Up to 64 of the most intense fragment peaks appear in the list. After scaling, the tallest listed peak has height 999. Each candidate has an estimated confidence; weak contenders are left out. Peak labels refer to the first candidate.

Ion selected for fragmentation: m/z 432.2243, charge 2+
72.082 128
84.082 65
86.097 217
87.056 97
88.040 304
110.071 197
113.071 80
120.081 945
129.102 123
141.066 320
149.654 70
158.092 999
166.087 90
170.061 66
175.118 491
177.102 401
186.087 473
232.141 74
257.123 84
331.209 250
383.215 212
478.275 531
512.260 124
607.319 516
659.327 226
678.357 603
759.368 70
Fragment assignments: 175.12 y(1) +R | 331.21 y(3) +GV | 478.28 y(4) +F | 607.32 y(5) +E | 678.36 y(6) +A | 186.09 b(2) +NA | 257.12 b(3) +A | 87.06 a(1) | 158.09 a(2) | 72.08 immonium V | 120.08 immonium F
Candidates, best first:
1. NAAEFGVR - 0.99
Monoisotopic mass: 862.4297 Da
Error: +5.0 ppm
Cleavages seen: 5 of 7
Measured neutral mass: 862.434 Da
Order not shown by the fragments: N1-A2, G6-V7

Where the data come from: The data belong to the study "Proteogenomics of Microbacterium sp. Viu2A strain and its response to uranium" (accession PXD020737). The origin of the sample is Microbacterium sp. Experimental condition: strain: Viu2A. Protease used: trypsin. The measurements were made on Q Exactive HF.